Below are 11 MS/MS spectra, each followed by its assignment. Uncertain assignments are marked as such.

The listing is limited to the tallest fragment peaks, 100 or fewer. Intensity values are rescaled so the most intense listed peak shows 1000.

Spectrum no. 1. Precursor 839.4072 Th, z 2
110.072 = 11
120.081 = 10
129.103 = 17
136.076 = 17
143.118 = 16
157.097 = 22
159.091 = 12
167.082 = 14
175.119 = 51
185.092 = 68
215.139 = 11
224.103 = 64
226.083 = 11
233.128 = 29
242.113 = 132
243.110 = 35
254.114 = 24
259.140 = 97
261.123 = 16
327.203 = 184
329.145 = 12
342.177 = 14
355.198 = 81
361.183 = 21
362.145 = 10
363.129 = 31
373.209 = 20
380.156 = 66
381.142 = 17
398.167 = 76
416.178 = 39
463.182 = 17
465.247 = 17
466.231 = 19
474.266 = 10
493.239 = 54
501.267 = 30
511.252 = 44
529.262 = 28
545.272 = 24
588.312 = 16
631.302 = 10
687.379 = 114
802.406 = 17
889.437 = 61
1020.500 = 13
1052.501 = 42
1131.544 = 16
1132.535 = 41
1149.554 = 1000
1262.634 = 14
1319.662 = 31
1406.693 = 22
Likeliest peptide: SSPSGIPYSDVNLGER
Confidence in the match: 0.98
Formula: C71H112N20O27 | Error: -0.4 ppm
Fragment assignments:
* 136.076 = immonium Y
* 157.097 = internal SP-CO
* 167.082 = internal SP-H2O
* 175.119 = y1
* 185.092 = internal SP
* 224.103 = internal PSG-H2O
* 233.128 = internal PY-CO
* 242.113 = internal PSG
* 254.114 = b3-H2O
* 261.123 = internal PY
* 327.203 = internal VNL
* 329.145 = internal DVN
* 355.198 = internal PSGI
* 361.183 = y3
* 398.167 = b5-H2O
* 416.178 = b5
* 463.182 = internal PYSD
* 474.266 = y4
* 501.267 = a6
* 511.252 = b6-H2O
* 529.262 = b6
* 588.312 = y5
* 687.379 = y6
* 802.406 = y7
* 889.437 = y8
* 1052.501 = y9
* 1131.544 = y10-H2O
* 1132.535 = y10-NH3
* 1149.554 = y10
* 1262.634 = y11
* 1319.662 = y12
* 1406.693 = y13

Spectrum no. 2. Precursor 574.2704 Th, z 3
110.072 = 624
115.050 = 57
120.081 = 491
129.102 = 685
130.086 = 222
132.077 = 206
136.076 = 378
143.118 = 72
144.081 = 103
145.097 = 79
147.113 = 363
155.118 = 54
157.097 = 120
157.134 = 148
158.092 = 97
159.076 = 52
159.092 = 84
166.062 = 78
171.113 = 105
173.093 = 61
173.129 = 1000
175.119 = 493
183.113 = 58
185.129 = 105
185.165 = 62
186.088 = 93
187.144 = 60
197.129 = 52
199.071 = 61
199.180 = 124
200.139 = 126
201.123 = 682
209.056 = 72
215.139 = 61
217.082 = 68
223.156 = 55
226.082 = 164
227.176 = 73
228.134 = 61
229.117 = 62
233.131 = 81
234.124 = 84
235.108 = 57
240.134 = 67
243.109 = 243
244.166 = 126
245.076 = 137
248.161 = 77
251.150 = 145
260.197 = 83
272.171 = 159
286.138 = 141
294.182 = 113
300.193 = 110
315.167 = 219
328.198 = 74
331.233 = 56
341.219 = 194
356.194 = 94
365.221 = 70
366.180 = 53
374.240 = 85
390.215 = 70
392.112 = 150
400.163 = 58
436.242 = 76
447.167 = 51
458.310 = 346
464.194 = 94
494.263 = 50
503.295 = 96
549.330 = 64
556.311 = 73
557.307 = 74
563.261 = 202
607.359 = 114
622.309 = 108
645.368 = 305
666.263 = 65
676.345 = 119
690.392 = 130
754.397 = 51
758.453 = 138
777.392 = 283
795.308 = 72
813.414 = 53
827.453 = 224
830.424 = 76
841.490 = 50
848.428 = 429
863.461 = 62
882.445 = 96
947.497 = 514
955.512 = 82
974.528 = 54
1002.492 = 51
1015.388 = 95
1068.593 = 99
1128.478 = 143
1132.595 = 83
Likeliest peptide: LHDFHEEYGVEAFK
Confidence in the match: 0.90
Formula: C80H109N19O24 | Error: +0.0 ppm
Fragment assignments:
* 110.072 = immonium H
* 120.081 = immonium F
* 129.102 = y1-H2O
* 130.086 = y1-NH3
* 136.076 = immonium Y
* 147.113 = y1
* 183.113 = y3²⁺
* 223.156 = a2
* 251.150 = b2
* 294.182 = y2
* 365.221 = y3
* 366.180 = b3
* 494.263 = y4
* 813.414 = y7
* 1128.478 = b9

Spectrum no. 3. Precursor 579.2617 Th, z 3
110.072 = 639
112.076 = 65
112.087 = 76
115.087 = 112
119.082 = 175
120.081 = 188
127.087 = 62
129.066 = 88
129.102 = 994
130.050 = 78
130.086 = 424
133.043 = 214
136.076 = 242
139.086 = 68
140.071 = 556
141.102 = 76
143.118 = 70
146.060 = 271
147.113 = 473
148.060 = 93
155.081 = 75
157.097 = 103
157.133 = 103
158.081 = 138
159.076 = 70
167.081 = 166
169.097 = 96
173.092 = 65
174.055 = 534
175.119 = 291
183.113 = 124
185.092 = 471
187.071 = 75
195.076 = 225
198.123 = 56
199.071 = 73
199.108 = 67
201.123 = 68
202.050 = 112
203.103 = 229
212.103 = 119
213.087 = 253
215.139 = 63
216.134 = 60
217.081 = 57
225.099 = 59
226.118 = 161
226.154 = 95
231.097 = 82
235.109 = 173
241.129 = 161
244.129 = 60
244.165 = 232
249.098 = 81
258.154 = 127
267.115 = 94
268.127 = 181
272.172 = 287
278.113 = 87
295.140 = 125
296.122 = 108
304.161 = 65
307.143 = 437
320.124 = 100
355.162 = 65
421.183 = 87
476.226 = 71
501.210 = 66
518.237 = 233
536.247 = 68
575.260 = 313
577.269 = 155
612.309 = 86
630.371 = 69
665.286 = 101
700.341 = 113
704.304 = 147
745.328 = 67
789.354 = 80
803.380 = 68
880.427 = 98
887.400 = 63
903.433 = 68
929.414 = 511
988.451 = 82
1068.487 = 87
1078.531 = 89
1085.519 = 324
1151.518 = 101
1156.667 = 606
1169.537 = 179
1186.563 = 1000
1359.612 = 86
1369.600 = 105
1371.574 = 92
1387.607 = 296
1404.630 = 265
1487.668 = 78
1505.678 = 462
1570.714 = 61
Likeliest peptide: ETTW[+31.9898]TRPQEGPNC[+57.0215]K
Confidence in the match: 0.90
Formula: C71H110N22O27S | Error: +0.1 ppm
Fragment assignments:
* 112.087 = immonium R-NH3
* 129.102 = y1-H2O
* 130.086 = y1-NH3
* 133.043 = immonium C(cam)
* 147.113 = y1
* 203.103 = a2
* 213.087 = b2-H2O
* 231.097 = b2
* 307.143 = y2
* 355.162 = internal PQE
* 421.183 = y3
* 476.226 = internal W[+31.9898]TR
* 501.210 = y4-NH3
* 518.237 = y4
* 536.247 = y13³⁺
* 575.260 = y5
* 577.269 = internal TW[+31.9898]TR
* 704.304 = y6
* 789.354 = b6-H2O
* 929.414 = y8
* 1068.487 = y9-NH3
* 1085.519 = y9
* 1169.537 = y10-NH3
* 1186.563 = y10
* 1387.607 = y11-NH3
* 1404.630 = y11
* 1487.668 = y12-H2O
* 1505.678 = y12

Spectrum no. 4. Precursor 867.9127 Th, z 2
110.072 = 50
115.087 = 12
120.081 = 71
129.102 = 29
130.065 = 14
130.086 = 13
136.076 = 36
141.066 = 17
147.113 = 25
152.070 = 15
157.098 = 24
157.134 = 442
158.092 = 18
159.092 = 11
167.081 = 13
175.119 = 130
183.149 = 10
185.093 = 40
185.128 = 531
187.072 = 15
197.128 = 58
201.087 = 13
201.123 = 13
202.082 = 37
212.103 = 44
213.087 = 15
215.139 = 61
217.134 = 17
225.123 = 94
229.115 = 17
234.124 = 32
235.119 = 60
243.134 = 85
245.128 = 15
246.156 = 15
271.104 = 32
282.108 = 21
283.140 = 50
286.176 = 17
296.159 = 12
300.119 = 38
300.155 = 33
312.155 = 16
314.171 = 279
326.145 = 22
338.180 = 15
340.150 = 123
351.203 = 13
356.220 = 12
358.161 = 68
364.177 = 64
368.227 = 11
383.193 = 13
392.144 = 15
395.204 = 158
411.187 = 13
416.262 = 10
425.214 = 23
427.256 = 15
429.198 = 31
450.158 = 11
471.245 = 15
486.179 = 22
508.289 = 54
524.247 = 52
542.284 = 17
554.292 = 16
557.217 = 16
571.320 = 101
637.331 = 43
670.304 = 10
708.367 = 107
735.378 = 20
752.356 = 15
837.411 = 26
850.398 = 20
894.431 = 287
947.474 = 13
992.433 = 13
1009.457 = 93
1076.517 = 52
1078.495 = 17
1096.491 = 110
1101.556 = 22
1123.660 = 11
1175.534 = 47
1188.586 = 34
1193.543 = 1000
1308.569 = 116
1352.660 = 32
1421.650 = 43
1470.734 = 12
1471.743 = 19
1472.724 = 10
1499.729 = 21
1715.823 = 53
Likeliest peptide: ALELDPSN[+0.9840]GEALEGYR
Confidence in the match: 0.99
Formula: C74H115N19O29 | Error: +0.0 ppm
Fragment assignments:
* 136.076 = immonium Y
* 157.098 = internal PS-CO
* 157.134 = a2
* 158.092 = y1-NH3
* 167.081 = internal PS-H2O
* 175.119 = y1
* 185.093 = internal PS
* 185.128 = b2
* 187.072 = internal GE
* 201.087 = internal EA
* 213.087 = internal DP
* 215.139 = internal LE-CO
* 225.123 = internal LE-H2O
* 243.134 = internal LE
* 282.108 = internal DPS-H2O
* 286.176 = a3
* 296.159 = b3-H2O
* 300.119 = internal DPS
* 300.155 = internal LEG
* 314.171 = b3
* 338.180 = y2
* 340.150 = internal ELD-H2O
* 356.220 = internal LEL
* 358.161 = internal ELD
* 395.204 = y3
* 427.256 = b4
* 471.245 = internal LELD
* 524.247 = y4
* 542.284 = b5
* 557.217 = internal PSN[+0.9840]GEA
* 637.331 = y5
* 708.367 = y6
* 837.411 = y7
* 894.431 = y8
* 992.433 = y9-NH3
* 1009.457 = y9
* 1096.491 = y10
* 1175.534 = y11-H2O
* 1193.543 = y11
* 1308.569 = y12
* 1421.650 = y13

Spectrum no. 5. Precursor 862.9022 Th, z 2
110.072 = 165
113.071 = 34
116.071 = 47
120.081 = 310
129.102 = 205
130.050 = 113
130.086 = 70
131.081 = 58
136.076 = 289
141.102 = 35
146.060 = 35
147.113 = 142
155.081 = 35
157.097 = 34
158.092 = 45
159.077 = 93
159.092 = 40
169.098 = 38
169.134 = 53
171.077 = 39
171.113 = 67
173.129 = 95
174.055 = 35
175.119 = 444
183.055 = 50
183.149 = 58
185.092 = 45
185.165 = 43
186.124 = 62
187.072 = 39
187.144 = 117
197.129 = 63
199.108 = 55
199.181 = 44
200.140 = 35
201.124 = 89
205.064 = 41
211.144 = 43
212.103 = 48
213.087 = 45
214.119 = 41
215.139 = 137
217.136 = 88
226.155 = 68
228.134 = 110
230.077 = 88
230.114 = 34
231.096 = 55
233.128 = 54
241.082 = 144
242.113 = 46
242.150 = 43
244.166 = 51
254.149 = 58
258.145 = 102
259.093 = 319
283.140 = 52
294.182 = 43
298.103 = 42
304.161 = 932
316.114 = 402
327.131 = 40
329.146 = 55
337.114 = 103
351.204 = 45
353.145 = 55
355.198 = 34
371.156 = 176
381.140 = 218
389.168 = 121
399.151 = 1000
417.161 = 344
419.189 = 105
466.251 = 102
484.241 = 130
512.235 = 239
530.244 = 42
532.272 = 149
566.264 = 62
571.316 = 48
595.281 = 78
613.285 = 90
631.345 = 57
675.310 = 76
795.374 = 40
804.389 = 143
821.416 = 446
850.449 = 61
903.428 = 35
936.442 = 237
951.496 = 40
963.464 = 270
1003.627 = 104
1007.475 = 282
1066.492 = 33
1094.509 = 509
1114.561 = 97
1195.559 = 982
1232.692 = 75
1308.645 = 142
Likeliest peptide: EGETLSPKEGEKSAPK with a calcium ion in place of two protons (+37.947 Da) (unlocalised)
Confidence in the match: 0.40
Fragment assignments:
* 129.102 = y1-H2O
* 130.086 = y1-NH3
* 147.113 = y1
* 159.077 = a2
* 187.072 = b2
* 226.155 = y2-H2O
* 244.166 = y2
* 298.103 = b3-H2O
* 316.114 = b3
* 389.168 = a4
* 399.151 = b4-H2O
* 417.161 = b4
* 512.235 = b5-H2O
* 530.244 = b5
* 1195.559 = y11
* 1308.645 = y12

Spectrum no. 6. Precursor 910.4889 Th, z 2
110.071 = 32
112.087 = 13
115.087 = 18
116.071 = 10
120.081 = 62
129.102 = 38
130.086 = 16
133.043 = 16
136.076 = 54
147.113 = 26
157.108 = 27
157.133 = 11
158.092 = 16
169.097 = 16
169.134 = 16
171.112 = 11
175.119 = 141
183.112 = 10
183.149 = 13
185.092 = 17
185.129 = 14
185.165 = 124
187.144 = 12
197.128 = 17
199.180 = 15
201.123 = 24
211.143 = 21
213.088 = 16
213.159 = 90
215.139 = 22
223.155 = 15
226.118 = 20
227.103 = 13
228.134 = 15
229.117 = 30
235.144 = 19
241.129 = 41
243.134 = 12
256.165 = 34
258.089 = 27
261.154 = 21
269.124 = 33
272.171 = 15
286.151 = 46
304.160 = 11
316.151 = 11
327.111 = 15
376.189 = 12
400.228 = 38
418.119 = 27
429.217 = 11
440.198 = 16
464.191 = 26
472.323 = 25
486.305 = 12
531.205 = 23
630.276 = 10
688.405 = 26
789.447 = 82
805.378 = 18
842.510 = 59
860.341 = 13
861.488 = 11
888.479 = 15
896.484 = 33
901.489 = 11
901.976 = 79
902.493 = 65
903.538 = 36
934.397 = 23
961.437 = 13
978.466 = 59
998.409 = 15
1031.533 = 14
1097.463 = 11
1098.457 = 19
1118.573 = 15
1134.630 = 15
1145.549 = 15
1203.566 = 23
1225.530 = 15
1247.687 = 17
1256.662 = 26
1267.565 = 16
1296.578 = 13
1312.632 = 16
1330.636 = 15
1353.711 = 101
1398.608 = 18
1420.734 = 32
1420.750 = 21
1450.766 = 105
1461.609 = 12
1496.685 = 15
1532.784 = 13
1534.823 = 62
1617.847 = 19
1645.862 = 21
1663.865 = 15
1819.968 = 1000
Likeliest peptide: REPW[+3.9949]LYEPATTALLR
Confidence in the match: 0.90
Formula: C83H130N22O24 | Error: +0.2 ppm
Fragment assignments:
* 112.087 = immonium R-NH3
* 136.076 = immonium Y
* 157.108 = y1-H2O
* 158.092 = y1-NH3
* 175.119 = y1
* 269.124 = b2-NH3
* 286.151 = b2
* 472.323 = y4
* 842.510 = y8
* 901.489 = precursor-H2O²⁺
* 901.976 = precursor-NH3²⁺
* 961.437 = b7-NH3
* 978.466 = b7
* 1247.687 = y11
* 1330.636 = b11-H2O
* 1420.750 = y12-NH3
* 1532.784 = b13
* 1534.823 = y13
* 1645.862 = b14
* 1663.865 = y14
* 1819.968 = precursor

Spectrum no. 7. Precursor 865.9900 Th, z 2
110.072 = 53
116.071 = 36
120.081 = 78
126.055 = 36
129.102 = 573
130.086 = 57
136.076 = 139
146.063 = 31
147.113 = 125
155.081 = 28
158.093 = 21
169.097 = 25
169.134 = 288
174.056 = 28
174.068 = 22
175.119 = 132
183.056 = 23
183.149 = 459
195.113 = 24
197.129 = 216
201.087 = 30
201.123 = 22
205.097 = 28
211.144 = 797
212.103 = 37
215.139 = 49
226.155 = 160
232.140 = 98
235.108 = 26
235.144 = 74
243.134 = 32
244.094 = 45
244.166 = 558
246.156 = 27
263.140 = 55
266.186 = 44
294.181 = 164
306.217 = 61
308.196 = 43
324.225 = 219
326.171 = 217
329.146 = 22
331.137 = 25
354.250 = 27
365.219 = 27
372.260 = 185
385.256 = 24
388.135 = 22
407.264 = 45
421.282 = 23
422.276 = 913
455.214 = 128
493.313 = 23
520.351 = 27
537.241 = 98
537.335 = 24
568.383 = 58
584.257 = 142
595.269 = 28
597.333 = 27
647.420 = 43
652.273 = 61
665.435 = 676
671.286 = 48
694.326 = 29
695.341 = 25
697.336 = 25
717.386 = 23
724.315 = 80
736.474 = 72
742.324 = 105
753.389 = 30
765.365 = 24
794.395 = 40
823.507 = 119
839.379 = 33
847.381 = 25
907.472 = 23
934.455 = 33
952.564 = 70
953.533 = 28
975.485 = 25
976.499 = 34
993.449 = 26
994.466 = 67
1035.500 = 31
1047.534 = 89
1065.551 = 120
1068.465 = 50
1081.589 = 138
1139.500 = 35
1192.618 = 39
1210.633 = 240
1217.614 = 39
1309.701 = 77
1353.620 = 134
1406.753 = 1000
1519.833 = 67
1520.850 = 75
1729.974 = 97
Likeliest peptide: LPLPVEEESAPPVKPK as its M+1 isotope
Confidence in the match: 0.99
Formula: C80H132N18O24
Fragment assignments:
* 129.102 = y1-H2O
* 130.086 = y1-NH3
* 147.113 = y1
* 169.097 = internal AP
* 169.134 = internal PV-CO
* 183.149 = a2
* 195.113 = internal PP
* 197.129 = internal PV
* 211.144 = b2
* 226.155 = y2-H2O
* 244.166 = y2
* 294.181 = internal PPV
* 306.217 = b3-H2O
* 308.196 = internal PLP
* 324.225 = b3
* 326.171 = internal PVE
* 354.250 = y3-H2O
* 365.219 = internal APPV
* 372.260 = y3
* 388.135 = internal EEE
* 407.264 = internal PLPV
* 421.282 = b4
* 422.276 = internal PPVK
* 455.214 = internal PVEE
* 520.351 = b5
* 568.383 = y5
* 584.257 = internal PVEEE
* 665.435 = y6
* 671.286 = internal PVEEES
* 736.474 = y7
* 823.507 = y8
* 907.472 = b8
* 976.499 = b9-H2O
* 1047.534 = b10-H2O
* 1065.551 = b10
* 1081.589 = y10
* 1192.618 = y11-H2O
* 1210.633 = y11
* 1309.701 = y12
* 1406.753 = y13
* 1519.833 = y14
* 1520.850 = y14 iso1
* 1729.974 = precursor

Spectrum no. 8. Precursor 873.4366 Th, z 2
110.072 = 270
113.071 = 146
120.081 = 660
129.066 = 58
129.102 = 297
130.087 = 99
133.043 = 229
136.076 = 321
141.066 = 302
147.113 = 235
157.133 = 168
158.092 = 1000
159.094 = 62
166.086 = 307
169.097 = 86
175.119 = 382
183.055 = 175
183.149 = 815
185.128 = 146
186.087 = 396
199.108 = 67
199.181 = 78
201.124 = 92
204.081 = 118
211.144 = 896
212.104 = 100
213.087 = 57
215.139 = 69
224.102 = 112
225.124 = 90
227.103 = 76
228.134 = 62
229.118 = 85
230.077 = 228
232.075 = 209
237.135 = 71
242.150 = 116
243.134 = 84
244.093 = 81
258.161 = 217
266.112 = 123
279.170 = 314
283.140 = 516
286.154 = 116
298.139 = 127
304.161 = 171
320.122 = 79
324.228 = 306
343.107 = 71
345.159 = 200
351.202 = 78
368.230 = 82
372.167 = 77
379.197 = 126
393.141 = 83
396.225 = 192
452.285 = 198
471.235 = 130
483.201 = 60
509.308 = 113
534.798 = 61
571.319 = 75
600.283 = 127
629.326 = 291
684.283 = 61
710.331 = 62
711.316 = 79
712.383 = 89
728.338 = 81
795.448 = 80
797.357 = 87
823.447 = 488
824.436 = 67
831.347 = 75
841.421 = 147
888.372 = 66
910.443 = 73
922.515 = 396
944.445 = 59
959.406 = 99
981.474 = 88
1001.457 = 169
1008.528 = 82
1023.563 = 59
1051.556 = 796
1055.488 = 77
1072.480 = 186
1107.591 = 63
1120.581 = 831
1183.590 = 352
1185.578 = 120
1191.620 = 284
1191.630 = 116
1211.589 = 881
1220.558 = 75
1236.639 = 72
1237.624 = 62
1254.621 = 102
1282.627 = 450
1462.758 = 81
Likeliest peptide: NAPLLQFSHVEC[+57.0215]ALF
Confidence in the match: 0.95
Formula: C80H120N20O22S | Error: -1.2 ppm
Fragment assignments:
* 110.072 = immonium H
* 120.081 = immonium F
* 133.043 = immonium C(cam)
* 158.092 = a2
* 159.094 = a2 iso1
* 166.086 = y1
* 186.087 = b2
* 266.112 = b3-NH3
* 279.170 = y2
* 283.140 = b3
* 324.228 = internal PLL
* 345.159 = internal C[+57.0215]AL
* 368.230 = a4
* 372.167 = internal FSH
* 379.197 = b4-NH3
* 396.225 = b4
* 452.285 = internal PLLQ
* 471.235 = internal FSHV
* 509.308 = b5
* 1008.528 = b9
* 1107.591 = b10
* 1236.639 = b11

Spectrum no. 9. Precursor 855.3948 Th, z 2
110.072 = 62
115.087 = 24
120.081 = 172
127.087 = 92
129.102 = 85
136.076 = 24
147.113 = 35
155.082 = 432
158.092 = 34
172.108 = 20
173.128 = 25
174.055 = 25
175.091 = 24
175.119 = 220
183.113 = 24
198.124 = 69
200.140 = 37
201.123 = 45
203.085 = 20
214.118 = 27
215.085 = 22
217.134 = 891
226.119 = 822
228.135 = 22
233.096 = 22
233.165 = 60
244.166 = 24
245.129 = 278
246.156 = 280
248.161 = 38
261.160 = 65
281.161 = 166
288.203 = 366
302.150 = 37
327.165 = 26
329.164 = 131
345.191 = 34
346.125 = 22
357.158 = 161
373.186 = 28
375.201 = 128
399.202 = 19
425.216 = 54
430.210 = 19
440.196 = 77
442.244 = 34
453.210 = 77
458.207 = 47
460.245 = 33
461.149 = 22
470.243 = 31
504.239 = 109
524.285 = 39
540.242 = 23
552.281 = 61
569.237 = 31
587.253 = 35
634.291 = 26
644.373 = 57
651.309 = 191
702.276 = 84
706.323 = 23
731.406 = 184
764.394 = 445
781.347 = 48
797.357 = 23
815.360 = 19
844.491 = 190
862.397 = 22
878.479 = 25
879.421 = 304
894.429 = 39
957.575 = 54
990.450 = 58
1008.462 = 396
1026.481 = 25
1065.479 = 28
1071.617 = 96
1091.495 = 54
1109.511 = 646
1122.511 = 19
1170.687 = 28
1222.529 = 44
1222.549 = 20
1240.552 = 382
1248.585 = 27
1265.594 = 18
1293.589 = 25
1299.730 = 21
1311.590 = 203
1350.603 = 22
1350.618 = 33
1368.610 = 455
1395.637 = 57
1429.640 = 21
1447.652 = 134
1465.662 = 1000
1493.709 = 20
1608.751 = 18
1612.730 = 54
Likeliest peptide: PFPGAMTEDLFEEAR
Confidence in the match: 0.99
Formula: C76H112N18O25S | Error: -0.9 ppm
Fragment assignments:
* 120.081 = immonium F
* 127.087 = internal PG-CO
* 155.082 = internal PG
* 158.092 = y1-NH3
* 175.091 = internal AM-CO
* 175.119 = y1
* 203.085 = internal AM
* 215.085 = internal MT-H2O
* 217.134 = a2
* 226.119 = internal PGA
* 233.096 = internal MT
* 233.165 = internal LF-CO
* 245.129 = b2
* 246.156 = y2
* 261.160 = internal LF
* 302.150 = internal FPG
* 346.125 = internal TED
* 357.158 = internal PGAM
* 373.186 = internal FPGA
* 375.201 = y3
* 399.202 = b4
* 442.244 = a5
* 458.207 = internal PGAMT
* 470.243 = b5
* 504.239 = y4
* 587.253 = internal PGAMTE
* 651.309 = y5
* 764.394 = y6
* 862.397 = y7-NH3
* 879.421 = y7
* 990.450 = y8-H2O
* 1008.462 = y8
* 1091.495 = y9-H2O
* 1109.511 = y9
* 1222.549 = y10-H2O
* 1240.552 = y10
* 1293.589 = y11-H2O
* 1311.590 = y11
* 1350.603 = y12-H2O
* 1368.610 = y12
* 1447.652 = y13-H2O
* 1465.662 = y13
* 1612.730 = y14

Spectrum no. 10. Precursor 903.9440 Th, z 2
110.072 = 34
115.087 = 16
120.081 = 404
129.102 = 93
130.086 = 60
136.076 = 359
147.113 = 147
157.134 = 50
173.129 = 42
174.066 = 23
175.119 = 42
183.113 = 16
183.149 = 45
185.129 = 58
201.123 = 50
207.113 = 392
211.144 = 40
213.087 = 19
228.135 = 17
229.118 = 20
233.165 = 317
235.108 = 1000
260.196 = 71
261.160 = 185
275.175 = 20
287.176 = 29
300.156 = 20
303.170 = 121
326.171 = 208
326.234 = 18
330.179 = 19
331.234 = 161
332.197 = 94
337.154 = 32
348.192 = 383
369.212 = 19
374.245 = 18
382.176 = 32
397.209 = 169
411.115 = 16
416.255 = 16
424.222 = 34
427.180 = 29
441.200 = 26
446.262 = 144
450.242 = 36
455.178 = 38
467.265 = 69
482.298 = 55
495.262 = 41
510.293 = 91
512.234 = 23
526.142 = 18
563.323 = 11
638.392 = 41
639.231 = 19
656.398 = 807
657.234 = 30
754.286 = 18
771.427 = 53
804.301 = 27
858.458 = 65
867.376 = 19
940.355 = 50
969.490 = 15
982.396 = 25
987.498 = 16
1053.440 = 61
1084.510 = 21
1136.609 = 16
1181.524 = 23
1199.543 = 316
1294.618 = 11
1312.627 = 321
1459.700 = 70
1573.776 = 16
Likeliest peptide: YALFLDD[-18.0106]ESDPLDALK
Confidence in the match: 0.65
Next best: YALFLD[-18.0106]DESDPLDALK 0.20
These differ only in where the modification sits.
Fragment assignments, assuming the first:
* 120.081 = immonium F
* 129.102 = y1-H2O
* 130.086 = y1-NH3
* 136.076 = immonium Y
* 147.113 = y1
* 157.134 = internal AL-CO
* 183.149 = internal PL-CO
* 185.129 = internal AL
* 201.123 = internal LD-CO
* 207.113 = a2
* 211.144 = internal PL
* 213.087 = internal DP
* 229.118 = internal LD
* 233.165 = internal LF-CO
* 235.108 = b2
* 260.196 = y2
* 261.160 = internal LF
* 300.156 = internal LDA
* 326.171 = internal DPL
* 330.179 = b3-H2O
* 331.234 = y3
* 332.197 = internal ALF
* 348.192 = b3
* 374.245 = internal LFL
* 397.209 = internal PLDA
* 441.200 = internal DPLD
* 446.262 = y4
* 455.178 = internal LDD[-18.0106]E
* 467.265 = a4
* 495.262 = b4
* 510.293 = internal PLDAL
* 638.392 = y6-H2O
* 656.398 = y6
* 771.427 = y7
* 858.458 = y8
* 969.490 = y9-H2O
* 987.498 = y9
* 1084.510 = y10
* 1181.524 = y11-H2O
* 1199.543 = y11
* 1294.618 = y12-H2O
* 1312.627 = y12
* 1459.700 = y13

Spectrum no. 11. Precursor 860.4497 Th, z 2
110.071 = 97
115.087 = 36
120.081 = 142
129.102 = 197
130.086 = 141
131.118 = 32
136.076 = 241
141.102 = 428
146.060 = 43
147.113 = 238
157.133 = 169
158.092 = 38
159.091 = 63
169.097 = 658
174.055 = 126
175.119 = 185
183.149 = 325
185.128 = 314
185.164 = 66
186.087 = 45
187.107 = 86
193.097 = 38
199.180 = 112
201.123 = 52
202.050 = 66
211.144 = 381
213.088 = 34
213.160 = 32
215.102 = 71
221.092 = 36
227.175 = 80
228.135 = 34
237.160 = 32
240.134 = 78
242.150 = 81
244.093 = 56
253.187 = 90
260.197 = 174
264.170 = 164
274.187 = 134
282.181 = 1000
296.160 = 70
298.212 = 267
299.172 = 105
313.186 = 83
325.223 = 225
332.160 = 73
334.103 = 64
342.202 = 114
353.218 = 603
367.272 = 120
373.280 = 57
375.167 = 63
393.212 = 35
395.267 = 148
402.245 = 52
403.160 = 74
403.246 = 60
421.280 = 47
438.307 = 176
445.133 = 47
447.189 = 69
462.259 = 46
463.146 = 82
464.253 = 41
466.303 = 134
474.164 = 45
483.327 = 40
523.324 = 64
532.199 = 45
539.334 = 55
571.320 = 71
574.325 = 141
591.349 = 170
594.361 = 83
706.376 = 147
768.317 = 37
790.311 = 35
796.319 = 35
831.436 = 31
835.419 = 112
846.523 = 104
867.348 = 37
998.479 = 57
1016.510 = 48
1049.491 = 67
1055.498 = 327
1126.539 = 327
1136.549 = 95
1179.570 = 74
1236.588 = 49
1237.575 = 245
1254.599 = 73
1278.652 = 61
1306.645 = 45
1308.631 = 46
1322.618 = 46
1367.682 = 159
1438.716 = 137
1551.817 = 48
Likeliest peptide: APLALQAGYEDW[+31.9898]LLK
Confidence in the match: 0.90
Formula: C80H122N18O24 | Error: -1.8 ppm
Fragment assignments:
* 129.102 = y1-H2O
* 130.086 = y1-NH3
* 136.076 = immonium Y
* 141.102 = a2
* 147.113 = y1
* 157.133 = internal LA-CO
* 159.091 = immonium W
* 169.097 = b2
* 183.149 = internal PL-CO
* 185.128 = internal LA
* 193.097 = internal GY-CO
* 199.180 = internal LL-CO
* 211.144 = internal PL
* 221.092 = internal GY
* 227.175 = internal LL
* 242.150 = internal LQ
* 260.197 = y2
* 264.170 = b3-H2O
* 282.181 = b3
* 298.212 = internal LAL
* 313.186 = internal ALQ
* 325.223 = a4
* 332.160 = internal W[+31.9898]L
* 334.103 = internal DW[+31.9898]
* 353.218 = b4
* 373.280 = y3
* 395.267 = internal PLAL
* 438.307 = a5
* 445.133 = internal EDW[+31.9898]-H2O
* 447.189 = internal DW[+31.9898]L
* 463.146 = internal EDW[+31.9898]
* 466.303 = b5
* 523.324 = internal PLALQ
* 574.325 = y4-NH3
* 591.349 = y4
* 594.361 = b6
* 706.376 = y5
* 835.419 = y6
* 998.479 = y7
* 1055.498 = y8
* 1126.539 = y9
* 1236.588 = y10-H2O
* 1237.575 = y10-NH3
* 1254.599 = y10
* 1367.682 = y11
* 1438.716 = y12
* 1551.817 = y13

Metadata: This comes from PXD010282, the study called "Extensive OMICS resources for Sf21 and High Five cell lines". The study covers Spodoptera frugiperda and Trichoplusia ni. Proteins were proteolysed with trypsin. Processing: isotope clusters collapsed and converted to charge 1; other peaks left as measured.